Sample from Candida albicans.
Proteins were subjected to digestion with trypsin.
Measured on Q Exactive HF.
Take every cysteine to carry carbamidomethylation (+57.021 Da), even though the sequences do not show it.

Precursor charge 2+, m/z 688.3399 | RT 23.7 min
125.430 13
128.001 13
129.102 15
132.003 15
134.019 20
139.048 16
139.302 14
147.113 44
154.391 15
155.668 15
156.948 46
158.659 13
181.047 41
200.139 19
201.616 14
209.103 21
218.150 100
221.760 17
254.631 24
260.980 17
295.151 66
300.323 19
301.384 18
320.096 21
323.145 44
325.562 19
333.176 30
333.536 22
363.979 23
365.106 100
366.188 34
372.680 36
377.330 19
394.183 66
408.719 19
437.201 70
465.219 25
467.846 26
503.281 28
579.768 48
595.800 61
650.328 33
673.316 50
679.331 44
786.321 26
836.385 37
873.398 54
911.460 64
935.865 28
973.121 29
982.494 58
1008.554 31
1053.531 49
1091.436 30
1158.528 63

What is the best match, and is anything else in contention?
GGAHAAHAAEVADAK, probability 99%

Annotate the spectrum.
218.150 → y2
437.201 → b10++
394.183 → b5
295.151 → a4
911.460 → y9
1158.528 → b13
595.800 → y12++
982.494 → y10
873.398 → b10
673.316 → b8
1053.531 → y11
579.768 → b13++
323.145 → b4
679.331 → precursor-H2O++
147.113 → y1
372.680 → b9++
366.188 → a5
333.176 → y3
503.281 → y5
465.219 → b6
209.103 → int AH
200.139 → y2-H2O
129.102 → y1-H2O

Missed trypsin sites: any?
No.